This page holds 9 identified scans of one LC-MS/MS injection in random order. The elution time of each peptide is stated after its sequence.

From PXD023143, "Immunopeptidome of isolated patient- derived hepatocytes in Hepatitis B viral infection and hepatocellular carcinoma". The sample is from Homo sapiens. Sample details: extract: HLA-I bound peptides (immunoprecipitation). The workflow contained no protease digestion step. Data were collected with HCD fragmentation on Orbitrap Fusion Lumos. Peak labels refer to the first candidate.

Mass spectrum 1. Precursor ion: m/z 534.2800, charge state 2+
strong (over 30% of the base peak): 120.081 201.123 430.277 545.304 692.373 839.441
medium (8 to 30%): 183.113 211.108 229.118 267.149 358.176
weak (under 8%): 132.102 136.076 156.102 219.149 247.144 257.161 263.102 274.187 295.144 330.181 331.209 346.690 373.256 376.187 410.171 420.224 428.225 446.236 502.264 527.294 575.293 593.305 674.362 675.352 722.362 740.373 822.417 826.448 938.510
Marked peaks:
y2+ 274.187
y3+ 373.256
y4+ 430.277
y5+ 545.304
y6+ 692.373
y6++ 346.690
y7+ 839.441
y7++ 420.224
y8+ 938.510
b2+ 229.118
b3+ 376.187
y2-NH3+ 257.161
y5-H2O+ 527.294
y6-H2O+ 674.362
y6-NH3+ 675.352
y7-NH3+ 822.417
b2-H2O+ 211.108
b3-H2O+ 358.176
a2+ 201.123
internal VF-CO 219.149
internal VF 247.144
internal FD 263.102
internal FF-CO 267.149
internal FF 295.144
internal FFD 410.171
internal DGVR 428.225
imm. F 120.081
ID: EVFFDGVRV
Confidence: 99%
tR = 72.5 min

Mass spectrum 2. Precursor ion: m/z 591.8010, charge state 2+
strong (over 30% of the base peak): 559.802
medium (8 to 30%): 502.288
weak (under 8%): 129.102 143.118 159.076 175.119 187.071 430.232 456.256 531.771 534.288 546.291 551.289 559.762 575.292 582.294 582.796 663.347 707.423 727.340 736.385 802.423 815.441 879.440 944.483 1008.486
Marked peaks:
y1+ 175.119
y5+ 727.340
y8++ 534.288
b2+ 187.071
b4+ 456.256
b7+ 879.440
b8+ 1008.486
y5-CH4SO+ 663.347
y8-CH4SO++ 502.288
b7-CH4SO+ 815.441
b8-CH4SO+ 944.483
a2+ 159.076
precursor-CH4SO++ 559.802
precursor-H2O++ 582.796
ID: DALRYM[Oxidation]IER
Confidence: 99%
tR = 43.0 min

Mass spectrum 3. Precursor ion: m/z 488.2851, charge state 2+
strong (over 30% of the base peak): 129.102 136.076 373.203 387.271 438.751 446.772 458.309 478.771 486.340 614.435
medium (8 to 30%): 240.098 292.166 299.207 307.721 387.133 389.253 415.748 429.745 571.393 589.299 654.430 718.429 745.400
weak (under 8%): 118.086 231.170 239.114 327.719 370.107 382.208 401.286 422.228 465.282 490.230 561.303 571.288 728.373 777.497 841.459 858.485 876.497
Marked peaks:
y1+ 118.086
y2+ 231.170
y3+ 387.271
y4+ 486.340
y5+ 614.435
y5++ 307.721
y6+ 777.497
y6++ 389.253
b4+ 490.230
b5+ 589.299
b6+ 745.400
b6++ 373.203
b7+ 858.485
b7++ 429.745
y5-NH3++ 299.207
b5-H2O+ 571.288
b6-NH3+ 728.373
b7-NH3+ 841.459
a5+ 561.303
internal YK 292.166
imm. Y 136.076
ID: [Gln->pyro-Glu]-QSYKVRLV
Confidence: 99%
Likely interfering peptide: QQM[Oxidation]LGRLI [z=2] - y3+ 401.286, y4+ 458.309, y5+ 571.393, y6+ 718.429
tR = 54.9 min

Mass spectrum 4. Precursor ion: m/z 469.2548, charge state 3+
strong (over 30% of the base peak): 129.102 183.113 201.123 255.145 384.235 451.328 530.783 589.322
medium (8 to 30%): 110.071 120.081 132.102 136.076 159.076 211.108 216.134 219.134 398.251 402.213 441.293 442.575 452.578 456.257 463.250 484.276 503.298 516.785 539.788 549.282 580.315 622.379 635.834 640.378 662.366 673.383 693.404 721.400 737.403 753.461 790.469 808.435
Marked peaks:
y2+ 255.145
y3+ 402.213
y4+ 549.282
y5+ 662.366
y6+ 790.469
y8++ 503.298
y10++ 589.322
y10-H2O++ 580.315
b2-H2O+ 211.108
b11-H2O++ 635.834
a2+ 201.123
precursor-H2O+++ 463.250
imm. H 110.071
imm. F 120.081
ID: EVGDSKKLFFHV
Confidence: 99%
tR = 56.4 min

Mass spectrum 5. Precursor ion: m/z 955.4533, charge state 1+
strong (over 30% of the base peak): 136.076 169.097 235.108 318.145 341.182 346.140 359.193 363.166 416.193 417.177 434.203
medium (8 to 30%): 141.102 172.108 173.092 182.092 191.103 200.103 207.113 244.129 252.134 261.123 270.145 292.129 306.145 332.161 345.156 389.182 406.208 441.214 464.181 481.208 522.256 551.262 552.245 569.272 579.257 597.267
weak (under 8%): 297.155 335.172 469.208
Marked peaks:
y2+ 191.103
y4+ 359.193
y5+ 522.256
b2+ 200.103
b3+ 363.166
b4+ 434.203
b5+ 597.267
y2-H2O+ 173.092
y3-H2O+ 244.129
y4-H2O+ 341.182
b4-H2O+ 416.193
b4-NH3+ 417.177
b5-H2O+ 579.257
a2+ 172.108
a3+ 335.172
a4+ 406.208
a5+ 569.272
internal PA-CO 141.102
internal PA 169.097
internal AY-CO 207.113
internal AY 235.108
internal PAT-H2O 252.134
internal YP 261.123
internal PAT 270.145
internal AYA 306.145
internal AYP 332.161
internal AYAY 469.208
imm. Y 136.076
ID: QAYAYPATA
Confidence: 99%
tR = 45.8 min

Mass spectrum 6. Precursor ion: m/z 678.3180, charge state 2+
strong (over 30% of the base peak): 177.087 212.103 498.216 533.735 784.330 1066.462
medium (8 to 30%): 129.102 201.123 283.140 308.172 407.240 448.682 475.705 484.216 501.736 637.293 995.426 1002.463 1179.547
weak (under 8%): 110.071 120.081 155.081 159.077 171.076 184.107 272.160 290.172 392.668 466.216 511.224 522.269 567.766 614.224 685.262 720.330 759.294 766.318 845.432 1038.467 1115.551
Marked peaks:
y2+ 177.087
y3+ 290.172
b3+ 308.172
b4+ 407.240
b5+ 522.269
b6+ 637.293
b7+ 784.330
b7++ 392.668
b9+ 995.426
b9++ 498.216
b10+ 1066.462
b10++ 533.735
b11+ 1179.547
y2-H2O+ 159.077
y3-H2O+ 272.160
b7-CH4SO+ 720.330
b7-H2O+ 766.318
b10-CH4SO+ 1002.463
b11-CH4SO+ 1115.551
a10+ 1038.467
internal PN-CO 184.107
internal LS 201.123
internal PN 212.103
internal PNA 283.140
imm. H 110.071
ID: VAHVDDM[Oxidation]PNALSA
Confidence: 99%
tR = 42.1 min

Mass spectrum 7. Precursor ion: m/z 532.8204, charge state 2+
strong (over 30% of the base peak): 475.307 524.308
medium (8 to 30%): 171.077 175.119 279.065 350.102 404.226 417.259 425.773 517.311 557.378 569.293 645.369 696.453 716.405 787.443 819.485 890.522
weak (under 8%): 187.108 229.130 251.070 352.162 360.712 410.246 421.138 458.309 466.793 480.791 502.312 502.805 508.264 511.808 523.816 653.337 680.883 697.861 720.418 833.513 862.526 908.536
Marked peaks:
y1+ 175.119
y4+ 458.309
y5+ 557.378
y7++ 425.773
y8++ 475.307
b3+ 352.162
b4+ 508.264
b6+ 720.418
b6++ 360.712
b7+ 819.485
b7++ 410.246
b8+ 890.522
y2-NH3+ 229.130
y6-NH3+ 696.453
y7-NH3+ 833.513
y7-NH3++ 417.259
y8-NH3++ 466.793
a2+ 187.108
a8+ 862.526
precursor-H2O++ 523.816
precursor-NH3++ 524.308
ID: DVHRVLVAR
Confidence: 99%
tR = 30.4 min

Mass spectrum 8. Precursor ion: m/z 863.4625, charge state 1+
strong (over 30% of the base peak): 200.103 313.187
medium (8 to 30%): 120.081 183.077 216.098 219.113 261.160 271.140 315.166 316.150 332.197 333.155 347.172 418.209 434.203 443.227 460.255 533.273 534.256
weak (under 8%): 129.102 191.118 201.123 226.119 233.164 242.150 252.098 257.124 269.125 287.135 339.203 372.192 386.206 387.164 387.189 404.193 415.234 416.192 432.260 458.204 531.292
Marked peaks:
b2+ 200.103
b3+ 313.187
b4+ 460.255
b5+ 531.292
y2-H2O+ 201.123
y3-H2O+ 315.166
y4-H2O+ 386.206
y4-NH3+ 387.189
y5-H2O+ 533.273
y5-NH3+ 534.256
b4-NH3+ 443.227
a4+ 432.260
internal FA-CO 191.118
internal NT 216.098
internal FA 219.113
internal IF-CO 233.164
internal QI 242.150
internal IF 261.160
internal ANT-H2O 269.125
internal ANT 287.135
internal IFA 332.197
internal FAN 333.155
internal FANT 434.203
imm. F 120.081
ID: AQIFANTV
Confidence: 95%
tR = 61.4 min

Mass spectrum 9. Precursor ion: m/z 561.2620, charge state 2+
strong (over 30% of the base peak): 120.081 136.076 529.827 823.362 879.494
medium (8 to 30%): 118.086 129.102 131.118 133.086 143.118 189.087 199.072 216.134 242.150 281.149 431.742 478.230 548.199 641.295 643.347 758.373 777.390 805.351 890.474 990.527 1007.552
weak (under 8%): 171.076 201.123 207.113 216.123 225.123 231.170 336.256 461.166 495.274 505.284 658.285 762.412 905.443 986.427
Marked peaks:
y1+ 118.086
y2+ 281.149
y5+ 643.347
y6+ 758.373
y7+ 905.443
b2-H2O+ 199.072
b4-H2O+ 461.166
b5-H2O+ 548.199
b7-H2O+ 823.362
b8-H2O+ 986.427
a2+ 189.087
internal FDSK 478.230
imm. F 120.081
imm. Y 136.076
ID: ESFDSKFYV
Confidence: 99%
Likely interfering peptide: IQYDRTLLV [z=2] - y2+ 231.170, b2+ 242.150, b6+ 777.390, y7+ 879.494, b7+ 890.474, y8+ 1007.552
tR = 64.5 min